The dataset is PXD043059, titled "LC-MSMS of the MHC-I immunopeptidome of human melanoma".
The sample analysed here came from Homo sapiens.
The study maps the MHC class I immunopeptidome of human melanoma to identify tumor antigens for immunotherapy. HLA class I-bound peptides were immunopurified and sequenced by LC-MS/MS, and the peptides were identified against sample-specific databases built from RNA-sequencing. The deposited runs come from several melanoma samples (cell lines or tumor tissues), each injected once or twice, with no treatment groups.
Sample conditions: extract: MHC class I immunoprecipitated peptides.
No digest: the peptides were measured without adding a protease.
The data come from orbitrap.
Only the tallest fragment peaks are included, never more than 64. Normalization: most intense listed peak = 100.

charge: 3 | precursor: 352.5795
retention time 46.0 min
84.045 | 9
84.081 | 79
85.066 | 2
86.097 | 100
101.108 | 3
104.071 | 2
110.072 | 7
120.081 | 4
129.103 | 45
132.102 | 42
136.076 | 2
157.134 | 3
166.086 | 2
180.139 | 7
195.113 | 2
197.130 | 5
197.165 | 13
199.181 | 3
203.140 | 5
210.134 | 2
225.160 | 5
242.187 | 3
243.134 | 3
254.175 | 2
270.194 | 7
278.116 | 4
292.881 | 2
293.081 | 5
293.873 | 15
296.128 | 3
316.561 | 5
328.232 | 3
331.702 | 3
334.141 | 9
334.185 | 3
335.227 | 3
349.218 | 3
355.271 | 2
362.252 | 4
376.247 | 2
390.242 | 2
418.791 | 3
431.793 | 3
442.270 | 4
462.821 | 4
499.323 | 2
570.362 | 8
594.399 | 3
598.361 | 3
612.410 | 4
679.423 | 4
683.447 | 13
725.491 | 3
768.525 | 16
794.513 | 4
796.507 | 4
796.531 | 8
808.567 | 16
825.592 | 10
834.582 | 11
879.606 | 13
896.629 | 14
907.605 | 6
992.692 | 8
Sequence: KLLKKEIAL, 70%; alternatively KILKKDVVI, 25%
Observed mass: 1054.717 Da
Interpreted peaks for the first candidate:
84.045 | 9 E-H2O immonium
84.081 | 79 K-NH3 immonium
85.066 | 2 none
86.097 | 100 L/I immonium
101.108 | 3 a(1)
104.071 | 2 none
110.072 | 7 none
120.081 | 4 none
129.103 | 45 none
132.102 | 42 y(1)
136.076 | 2 none
157.134 | 3 none
166.086 | 2 none
180.139 | 7 none
195.113 | 2 none
197.130 | 5 none
197.165 | 13 none
199.181 | 3 none
203.140 | 5 y(2)
210.134 | 2 none
225.160 | 5 b(2)-NH3
242.187 | 3 b(2)
243.134 | 3 none
254.175 | 2 none
270.194 | 7 none
278.116 | 4 none
292.881 | 2 none
293.081 | 5 none
293.873 | 15 none
296.128 | 3 none
316.561 | 5 none
328.232 | 3 none
331.702 | 3 none
334.141 | 9 none
334.185 | 3 none
335.227 | 3 none
349.218 | 3 none
355.271 | 2 b(3)
362.252 | 4 none
376.247 | 2 none
390.242 | 2 none
418.791 | 3 none
431.793 | 3 none
442.270 | 4 int. KEIA
462.821 | 4 b(8)^2+
499.323 | 2 int. LKKE
570.362 | 8 none
594.399 | 3 none
598.361 | 3 none
612.410 | 4 none
679.423 | 4 none
683.447 | 13 y(6)-H2O
725.491 | 3 none
768.525 | 16 none
794.513 | 4 none
796.507 | 4 none
796.531 | 8 y(7)-H2O
808.567 | 16 none
825.592 | 10 none
834.582 | 11 none
879.606 | 13 none
896.629 | 14 none
907.605 | 6 b(8)-NH3
992.692 | 8 none